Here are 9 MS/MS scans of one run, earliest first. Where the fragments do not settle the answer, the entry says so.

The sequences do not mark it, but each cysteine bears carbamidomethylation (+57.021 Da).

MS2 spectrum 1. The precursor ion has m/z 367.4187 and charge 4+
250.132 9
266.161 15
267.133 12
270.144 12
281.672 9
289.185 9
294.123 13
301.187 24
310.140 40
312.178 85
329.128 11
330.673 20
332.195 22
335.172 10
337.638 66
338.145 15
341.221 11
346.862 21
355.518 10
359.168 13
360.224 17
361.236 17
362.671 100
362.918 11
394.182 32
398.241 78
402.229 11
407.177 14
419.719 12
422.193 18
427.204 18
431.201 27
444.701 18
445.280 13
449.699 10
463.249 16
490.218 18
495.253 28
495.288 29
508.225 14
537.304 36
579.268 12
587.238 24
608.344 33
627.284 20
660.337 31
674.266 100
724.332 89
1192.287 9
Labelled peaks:
y2 +HR	312.178
y3 +D	427.204
y4 +C	587.238
y4^2	294.123
y5 +S	674.266
y5^2	337.638
y6^2 +L	394.182
y7^2 +T	444.701
b3 +KM(ox)M	407.177
b4 +T	508.225
b5 +A	579.268
y5-NH3^2	329.128
b4-H2O	490.218
precursor-H2O^4	362.918
Candidate peptides:
1. KM(ox)MTATLSCDHR (prob. 0.60)
2. KMM(ox)TATLSCDHR (prob. 0.40)
Protein's organism: Myxococcus xanthus | Observed mass: 1465.646 Da
Another precursor seems to contribute: KVPPDAPPPGK [z=3] - y3 301.187, y4 398.241, b5 537.304, b6 608.344

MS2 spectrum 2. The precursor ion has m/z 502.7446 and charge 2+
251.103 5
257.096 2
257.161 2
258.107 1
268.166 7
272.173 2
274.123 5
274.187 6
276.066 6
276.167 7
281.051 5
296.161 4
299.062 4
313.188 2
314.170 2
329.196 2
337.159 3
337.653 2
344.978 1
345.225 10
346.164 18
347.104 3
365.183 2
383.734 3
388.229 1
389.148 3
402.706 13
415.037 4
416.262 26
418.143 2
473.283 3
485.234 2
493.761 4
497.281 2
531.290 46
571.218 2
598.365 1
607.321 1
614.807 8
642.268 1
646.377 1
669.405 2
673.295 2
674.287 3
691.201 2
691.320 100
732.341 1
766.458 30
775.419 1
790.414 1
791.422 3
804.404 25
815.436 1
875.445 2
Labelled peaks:
y2 +VR	274.187
y3 +A	345.225
y4 +A	416.262
y5 +D	531.290
y6 +C	691.320
y6^2	346.164
y7 +I	804.404
y7^2	402.706
y8 +A	875.445
b3 +EAI	314.170
y2-NH3	257.161
y6-NH3	674.287
y6-H2O^2	337.159
y6-NH3^2	337.653
b3-H2O	296.161
b5-H2O	571.218
int(DAA)	258.107
int(IC)	274.123
int(CD)	276.066
int(CDA)	347.104
int(ICD)	389.148
Candidate peptides:
1. EAICDAAVR (prob. 0.99)
Modifications: only the fixed ones | Theoretical neutral mass: 1003.4757 Da | Bond coverage: 7 of 8 | Protein's organism: Myxococcus xanthus | Observed mass: 1003.475 Da

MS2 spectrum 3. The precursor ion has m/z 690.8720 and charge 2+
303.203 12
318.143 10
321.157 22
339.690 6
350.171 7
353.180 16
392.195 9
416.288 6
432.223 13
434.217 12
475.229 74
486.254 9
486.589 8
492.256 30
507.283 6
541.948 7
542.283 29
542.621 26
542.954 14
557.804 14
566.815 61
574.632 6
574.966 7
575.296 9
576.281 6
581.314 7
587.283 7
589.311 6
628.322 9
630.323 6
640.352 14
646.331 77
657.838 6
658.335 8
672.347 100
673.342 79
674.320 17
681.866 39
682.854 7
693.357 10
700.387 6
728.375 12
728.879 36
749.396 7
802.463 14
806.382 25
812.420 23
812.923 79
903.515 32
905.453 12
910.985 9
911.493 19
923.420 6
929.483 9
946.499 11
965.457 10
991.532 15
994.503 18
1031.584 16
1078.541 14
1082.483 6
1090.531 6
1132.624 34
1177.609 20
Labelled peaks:
y3 +VGK	303.203
y4 +L	416.288
y7 +KEE	802.463
y8 +T	903.515
y9 +Q	1031.584
y10 +T	1132.624
y10^2	566.815
y11^2 +F	640.352
b3 +TFT	350.171
b8	965.457
b9 +L	1078.541
b10 +V	1177.609
b10^2	589.311
y9-H2O^2	507.283
y10-H2O^2	557.804
precursor-H2O^2	681.866
Candidate peptides:
1. TFTQTKEELVGK (prob. 0.99)
Modifications: none | Theoretical neutral mass: 1379.7296 Da | Bond coverage: 8 of 11 | Protein's organism: Myxococcus xanthus | Observed mass: 1379.729 Da

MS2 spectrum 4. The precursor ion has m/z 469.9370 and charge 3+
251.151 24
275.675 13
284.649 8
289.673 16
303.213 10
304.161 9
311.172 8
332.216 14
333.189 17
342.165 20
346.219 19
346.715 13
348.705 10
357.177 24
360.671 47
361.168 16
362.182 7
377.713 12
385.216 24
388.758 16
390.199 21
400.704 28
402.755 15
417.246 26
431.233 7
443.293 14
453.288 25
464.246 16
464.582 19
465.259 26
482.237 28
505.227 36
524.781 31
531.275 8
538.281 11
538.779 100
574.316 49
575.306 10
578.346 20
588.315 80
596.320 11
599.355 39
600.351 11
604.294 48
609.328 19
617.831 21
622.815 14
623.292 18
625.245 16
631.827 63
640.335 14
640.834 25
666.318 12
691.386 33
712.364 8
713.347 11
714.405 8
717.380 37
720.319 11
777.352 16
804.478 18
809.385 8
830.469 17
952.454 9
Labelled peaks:
y4	390.199
y5 +D	505.227
y6 +V	604.294
y7 +L	717.380
y8 +L	830.469
b4	465.259
b5 +L	578.346
b5^2	289.673
b6^2 +L	346.219
b7^2 +L	402.755
y11-NH3^2	596.320
b3-NH3	311.172
b8-H2O^2	443.293
Candidate peptides:
1. AKQHLLLVDGDAK (prob. 0.99)
Modifications: none | Theoretical neutral mass: 1406.7882 Da | Bond coverage: 6 of 12 | Protein's organism: Myxococcus xanthus | Observed mass: 1406.789 Da

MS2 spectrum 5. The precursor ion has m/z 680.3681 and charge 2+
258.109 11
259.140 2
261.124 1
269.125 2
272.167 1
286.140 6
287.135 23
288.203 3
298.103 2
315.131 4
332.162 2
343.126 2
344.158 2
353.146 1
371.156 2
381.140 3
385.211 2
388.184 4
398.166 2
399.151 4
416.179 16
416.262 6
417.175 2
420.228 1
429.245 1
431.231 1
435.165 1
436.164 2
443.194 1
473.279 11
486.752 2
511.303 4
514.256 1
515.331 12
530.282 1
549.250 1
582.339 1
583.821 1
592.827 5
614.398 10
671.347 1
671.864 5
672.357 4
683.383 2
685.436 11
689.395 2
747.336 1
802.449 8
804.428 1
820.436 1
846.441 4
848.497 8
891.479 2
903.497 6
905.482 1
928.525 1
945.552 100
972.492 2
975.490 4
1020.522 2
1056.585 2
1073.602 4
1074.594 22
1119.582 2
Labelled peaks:
y4	420.228
y8	802.449
y9 +T	903.497
y11 +GL	1073.602
b3 +TGQ	287.135
b4 +G	344.158
y3-NH3	332.162
y11-NH3	1056.585
y12-NH3^2	592.827
b3-H2O	269.125
a3	259.140
Candidate peptides:
1. TGQGLTPSVVAMAK (prob. 0.90)
Modifications: none | Theoretical neutral mass: 1358.7228 Da | Bond coverage: 5 of 13 | Protein's organism: Myxococcus xanthus | Observed mass: 1358.722 Da

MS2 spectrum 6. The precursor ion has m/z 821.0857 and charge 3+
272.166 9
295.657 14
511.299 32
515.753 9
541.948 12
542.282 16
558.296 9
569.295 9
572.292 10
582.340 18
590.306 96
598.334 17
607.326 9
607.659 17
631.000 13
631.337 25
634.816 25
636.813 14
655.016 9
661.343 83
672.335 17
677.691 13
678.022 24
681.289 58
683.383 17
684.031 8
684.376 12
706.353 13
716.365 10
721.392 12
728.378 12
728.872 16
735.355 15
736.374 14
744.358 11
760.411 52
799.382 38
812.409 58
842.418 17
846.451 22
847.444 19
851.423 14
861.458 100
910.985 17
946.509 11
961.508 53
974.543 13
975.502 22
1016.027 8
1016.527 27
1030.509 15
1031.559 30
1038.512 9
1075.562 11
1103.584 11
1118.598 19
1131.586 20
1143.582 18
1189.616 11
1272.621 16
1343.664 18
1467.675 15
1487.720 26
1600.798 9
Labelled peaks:
y5	590.306
y5^2	295.657
y6 +A	661.343
y7 +V	760.411
y8 +T	861.458
y9 +I	974.543
y10 +G	1031.559
y11 +S	1118.598
y12 +A	1189.616
b9	1030.509
b9^2	515.753
b10 +I	1143.582
b10^2	572.292
b11 +E	1272.621
b11^2	636.813
b12 +A	1343.664
b12^2	672.335
b14 +SG	1487.720
b14^2	744.358
b15 +I	1600.798
b16^2 +T	851.423
b14-H2O^2	735.355
b16-H2O^2	842.418
Candidate peptides:
1. YAGIERPDQIEASGITVAPGFNR (prob. 0.90)
Modifications: none | Theoretical neutral mass: 2460.2397 Da | Bond coverage: 10 of 22 | Protein's organism: Myxococcus xanthus | Observed mass: 2460.235 Da
Another precursor seems to contribute: RGQGPETTIVHHAAPAPVAASVGVEYTAPAAPR [z=4] - y5 511.299, y6 582.340, y7 683.383, y8 846.451, y11 1131.586

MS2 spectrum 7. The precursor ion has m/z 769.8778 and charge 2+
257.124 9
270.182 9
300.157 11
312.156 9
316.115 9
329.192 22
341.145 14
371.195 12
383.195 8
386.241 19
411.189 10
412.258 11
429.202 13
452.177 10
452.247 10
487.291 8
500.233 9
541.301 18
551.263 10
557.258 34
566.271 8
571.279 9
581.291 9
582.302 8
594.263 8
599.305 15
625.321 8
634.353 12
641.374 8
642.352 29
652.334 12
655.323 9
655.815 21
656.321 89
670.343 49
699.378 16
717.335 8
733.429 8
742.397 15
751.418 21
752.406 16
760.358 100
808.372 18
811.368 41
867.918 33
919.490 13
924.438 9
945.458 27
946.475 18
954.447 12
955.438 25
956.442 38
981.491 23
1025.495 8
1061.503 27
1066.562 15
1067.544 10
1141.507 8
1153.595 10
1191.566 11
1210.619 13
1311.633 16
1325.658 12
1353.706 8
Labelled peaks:
y4	386.241
y5 +T	487.291
y6 +F	634.353
y7 +V	733.429
y9 +DA	919.490
y10 +F	1066.562
y11 +S	1153.595
y12 +G	1210.619
y13 +D	1325.658
Candidate peptides:
1. GGVDGSFDAVFTPAAK (prob. 0.90)
Modifications: none | Theoretical neutral mass: 1537.7413 Da | Bond coverage: 9 of 15 | Protein's organism: Myxococcus xanthus | Observed mass: 1537.741 Da

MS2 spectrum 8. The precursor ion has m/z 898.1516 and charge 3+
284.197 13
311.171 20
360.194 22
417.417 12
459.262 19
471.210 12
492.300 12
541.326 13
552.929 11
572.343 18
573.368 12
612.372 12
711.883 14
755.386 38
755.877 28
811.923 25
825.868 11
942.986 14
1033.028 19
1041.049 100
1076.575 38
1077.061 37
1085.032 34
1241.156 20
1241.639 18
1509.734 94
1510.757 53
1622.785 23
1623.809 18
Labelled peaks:
y4	492.300
y11	1241.639
y14 +PGN	1509.734
y14^2	755.386
y15^2 +L	811.923
y17^2 +YV	942.986
y19^2 +PV	1041.049
y20^2 +A	1076.575
b3 +VLA	284.197
b6 +GSL	541.326
b7 +A	612.372
int(PVY)	360.194
int(PVYV)	459.262
int(PVYVL)	572.343
Candidate peptides:
1. VLAGSLAPVYVLPGNHDALTPDAVFR (prob. 0.90)
Modifications: none | Theoretical neutral mass: 2691.4384 Da | Bond coverage: 8 of 25 | Protein's organism: Myxococcus xanthus | Observed mass: 2691.433 Da

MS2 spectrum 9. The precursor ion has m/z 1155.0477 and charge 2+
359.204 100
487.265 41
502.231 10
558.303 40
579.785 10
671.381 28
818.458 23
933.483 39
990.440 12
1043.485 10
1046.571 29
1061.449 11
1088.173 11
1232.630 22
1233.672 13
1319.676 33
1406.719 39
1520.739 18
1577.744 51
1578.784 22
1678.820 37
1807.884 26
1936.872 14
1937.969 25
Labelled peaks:
y3 +PSR	359.204
y4 +Q	487.265
y5 +A	558.303
y6 +L	671.381
y7 +F	818.458
y8 +D	933.483
y9 +L	1046.571
y10 +W	1232.630
y11 +S	1319.676
y12 +S	1406.719
y13 +N	1520.739
y14 +G	1577.744
y15 +T	1678.820
y16 +E	1807.884
y17 +E	1936.872
b5	502.231
Candidate peptides:
1. GALMEETGNSSWLDFLAQPSR (prob. 0.99)
Modifications: none | Theoretical neutral mass: 2308.0794 Da | Bond coverage: 15 of 20 | Protein's organism: Myxococcus xanthus | Observed mass: 2308.081 Da

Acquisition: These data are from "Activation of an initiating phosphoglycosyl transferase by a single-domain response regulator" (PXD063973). Organism(s): Myxococcus xanthus DK 1622. The sample: strain: DK1622 background; material: cells. Peptides were generated by digestion with trypsin. MS2 spectra: HCD, acquired on Orbitrap Exploris 480.